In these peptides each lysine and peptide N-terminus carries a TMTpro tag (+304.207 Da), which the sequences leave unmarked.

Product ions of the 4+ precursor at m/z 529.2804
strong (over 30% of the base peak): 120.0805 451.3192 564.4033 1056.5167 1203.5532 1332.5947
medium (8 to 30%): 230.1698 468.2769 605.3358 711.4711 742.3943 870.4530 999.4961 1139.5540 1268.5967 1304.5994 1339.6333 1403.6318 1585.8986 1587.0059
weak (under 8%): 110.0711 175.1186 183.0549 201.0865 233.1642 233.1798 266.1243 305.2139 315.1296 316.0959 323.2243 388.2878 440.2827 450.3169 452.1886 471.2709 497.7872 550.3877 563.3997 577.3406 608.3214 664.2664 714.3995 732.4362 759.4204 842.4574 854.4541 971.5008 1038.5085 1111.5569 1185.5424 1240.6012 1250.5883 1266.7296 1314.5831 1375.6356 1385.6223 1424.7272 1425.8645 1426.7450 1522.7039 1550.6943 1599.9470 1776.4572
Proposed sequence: YHHQEGM[+15.9949]EAFLK
Match confidence: 99%
Modifications: oxidation on M7
Error: +0.6 ppm
Matched intensity: 84%
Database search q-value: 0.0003
Protein match: Carboxypeptidase M (Cpm, Q80V42)
Peak identities: 451.3192: y1, 564.4033: y2, 1056.5167: b6, 120.0805: immonium F, 1332.5947: b8, 1203.5532: b7, 1268.5967: b8-CH4SO, 1403.6318: b9, 605.3358: b2, 711.4711: y3, 870.4530: b4, 742.3943: b3, 999.4961: b5, 1304.5994: a8, 1139.5540: b7-CH4SO, 1339.6333: b9-CH4SO, 468.2769: b1, 110.0711: immonium H, 305.2139: intact tag, 577.3406: a2, 971.5008: a5, 440.2827: a1, 714.3995: a3, 842.4574: a4, 1185.5424: b7-H2O, 1038.5085: b6-H2O, 1375.6356: a9, 1385.6223: b9-H2O, 1314.5831: b8-H2O, 315.1296: int QEG, 266.1243: int HQ, 1522.7039: a10, 452.1886: int HQEG, 201.0865: int EA, 1550.6943: b10

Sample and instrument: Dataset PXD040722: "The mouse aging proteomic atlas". The sample comes from Mus musculus. Digestion was done with trypsin. For these measurements the instrument was Orbitrap Fusion Lumos.